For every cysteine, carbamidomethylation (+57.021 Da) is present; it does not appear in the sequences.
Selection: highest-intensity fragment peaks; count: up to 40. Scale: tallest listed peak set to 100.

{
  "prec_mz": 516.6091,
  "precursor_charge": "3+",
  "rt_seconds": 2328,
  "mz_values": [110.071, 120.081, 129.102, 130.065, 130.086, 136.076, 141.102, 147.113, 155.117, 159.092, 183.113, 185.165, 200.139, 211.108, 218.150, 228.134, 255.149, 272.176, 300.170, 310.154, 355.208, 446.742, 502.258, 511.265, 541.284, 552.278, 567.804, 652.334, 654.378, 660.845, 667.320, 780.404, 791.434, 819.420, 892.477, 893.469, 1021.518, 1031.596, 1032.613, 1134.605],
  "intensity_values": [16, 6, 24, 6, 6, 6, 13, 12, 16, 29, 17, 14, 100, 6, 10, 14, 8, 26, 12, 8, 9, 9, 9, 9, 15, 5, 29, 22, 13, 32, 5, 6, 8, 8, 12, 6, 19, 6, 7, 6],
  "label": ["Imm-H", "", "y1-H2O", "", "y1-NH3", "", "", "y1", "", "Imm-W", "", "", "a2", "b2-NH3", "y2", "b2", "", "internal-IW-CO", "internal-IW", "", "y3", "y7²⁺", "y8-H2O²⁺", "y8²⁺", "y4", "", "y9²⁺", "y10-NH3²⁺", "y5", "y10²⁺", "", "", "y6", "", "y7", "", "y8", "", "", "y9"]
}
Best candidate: NIWLETHIWHAK
Estimated confidence: 0.99
PTMs: none
Error: +0.6 ppm
Protein match: Ribonucleases P/MRP protein subunit POP1 (POP1, Q99575)
Protein positions: 199-210
Protein's organism: Homo sapiens
Precursor neutral mass: 1546.805 Da
Stretches of unproven order: N1-I2

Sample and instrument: Taxon: Homo sapiens. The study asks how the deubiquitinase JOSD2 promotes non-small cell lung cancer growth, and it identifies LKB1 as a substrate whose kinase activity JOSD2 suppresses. Conditions of this sample: material: cell lysate affinity pull-down. The enzyme used for digestion was trypsin. Instrument = Q Exactive Plus; fragmentation = HCD.